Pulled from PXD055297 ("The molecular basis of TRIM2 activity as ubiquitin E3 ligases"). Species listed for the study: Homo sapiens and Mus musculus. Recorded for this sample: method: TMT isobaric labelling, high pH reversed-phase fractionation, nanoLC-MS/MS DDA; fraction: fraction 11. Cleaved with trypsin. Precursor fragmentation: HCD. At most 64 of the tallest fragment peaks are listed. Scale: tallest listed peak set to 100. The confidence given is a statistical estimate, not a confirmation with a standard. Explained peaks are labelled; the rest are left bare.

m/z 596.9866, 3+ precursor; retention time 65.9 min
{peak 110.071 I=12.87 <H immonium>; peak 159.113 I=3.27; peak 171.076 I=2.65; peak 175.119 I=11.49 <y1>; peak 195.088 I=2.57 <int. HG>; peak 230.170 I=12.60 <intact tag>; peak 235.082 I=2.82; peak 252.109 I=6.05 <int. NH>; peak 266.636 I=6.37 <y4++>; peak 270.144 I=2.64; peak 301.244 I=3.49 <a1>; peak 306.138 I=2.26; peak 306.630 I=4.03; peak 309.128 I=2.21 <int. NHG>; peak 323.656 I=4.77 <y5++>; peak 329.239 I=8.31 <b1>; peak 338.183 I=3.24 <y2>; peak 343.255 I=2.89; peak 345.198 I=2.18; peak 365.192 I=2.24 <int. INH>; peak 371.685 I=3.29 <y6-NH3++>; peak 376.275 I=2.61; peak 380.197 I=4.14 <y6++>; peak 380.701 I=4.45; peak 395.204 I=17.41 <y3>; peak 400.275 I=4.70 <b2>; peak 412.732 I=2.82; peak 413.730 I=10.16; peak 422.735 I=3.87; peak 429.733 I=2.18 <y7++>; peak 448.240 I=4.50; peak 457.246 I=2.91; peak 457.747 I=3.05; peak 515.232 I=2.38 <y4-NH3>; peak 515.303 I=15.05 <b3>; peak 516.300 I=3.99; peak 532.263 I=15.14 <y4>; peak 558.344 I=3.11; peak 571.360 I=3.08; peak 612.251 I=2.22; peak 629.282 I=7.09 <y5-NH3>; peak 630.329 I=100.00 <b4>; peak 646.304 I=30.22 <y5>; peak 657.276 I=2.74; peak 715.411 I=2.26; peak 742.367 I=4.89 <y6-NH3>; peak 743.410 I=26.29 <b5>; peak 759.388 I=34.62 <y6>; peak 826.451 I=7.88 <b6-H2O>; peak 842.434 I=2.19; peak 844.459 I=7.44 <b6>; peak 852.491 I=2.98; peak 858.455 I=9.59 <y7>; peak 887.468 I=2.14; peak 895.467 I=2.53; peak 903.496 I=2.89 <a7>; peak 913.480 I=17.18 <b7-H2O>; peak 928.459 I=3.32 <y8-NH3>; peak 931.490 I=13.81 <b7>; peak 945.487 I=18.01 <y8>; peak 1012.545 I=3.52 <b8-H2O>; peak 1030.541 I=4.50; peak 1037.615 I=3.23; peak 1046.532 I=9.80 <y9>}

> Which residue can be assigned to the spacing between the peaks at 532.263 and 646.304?
The gap comes to 114.041. The residue that fits is asparagine (N), residue mass 114.043.

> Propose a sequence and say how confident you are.
(tmt)-VADDLTSVINHGYR
Assignment confidence: 0.99